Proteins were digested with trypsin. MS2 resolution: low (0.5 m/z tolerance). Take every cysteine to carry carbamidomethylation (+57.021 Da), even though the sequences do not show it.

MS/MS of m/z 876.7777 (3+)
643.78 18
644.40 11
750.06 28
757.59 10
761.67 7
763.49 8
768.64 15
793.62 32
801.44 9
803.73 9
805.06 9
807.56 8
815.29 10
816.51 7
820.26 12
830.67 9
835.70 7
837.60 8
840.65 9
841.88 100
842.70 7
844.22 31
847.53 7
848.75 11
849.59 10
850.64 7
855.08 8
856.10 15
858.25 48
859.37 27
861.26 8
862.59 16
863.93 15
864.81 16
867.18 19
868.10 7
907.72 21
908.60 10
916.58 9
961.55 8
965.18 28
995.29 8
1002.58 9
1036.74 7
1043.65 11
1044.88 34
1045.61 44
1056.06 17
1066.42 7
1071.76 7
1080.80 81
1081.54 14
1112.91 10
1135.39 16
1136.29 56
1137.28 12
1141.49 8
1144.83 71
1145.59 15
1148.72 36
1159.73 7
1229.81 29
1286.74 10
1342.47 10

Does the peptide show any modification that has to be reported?
None to report.

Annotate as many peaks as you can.
643.78 → y17^3 or y11^2
750.06 → y13^2
761.67 → y6
763.49 → y20^3
793.62 → y14^2
815.29 → b8
820.26 → y22^3
844.22 → y23^3
858.25 → y15^2
862.59 → y7
907.72 → y16^2
961.55 → y8
965.18 → y17^2
1043.65 → b10
1044.88 → y18^2
1071.76 → y19-18^2
1080.80 → y19^2
1144.83 → y20^2
1229.81 → y22^2
1286.74 → y11
1342.47 → b13

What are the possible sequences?
VAGIQACDVESPDPDLVTLKFPEK
Probability: 99%

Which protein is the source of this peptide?
ADP-dependent glucokinase (CGI_10013878, K1PHB0), residues 388 to 411 (not unique: other genes encoding it, 2).

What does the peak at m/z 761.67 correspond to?
What appears at m/z 761.67 is y6, namely the last 6 residues (LKFPEK), charge 1+.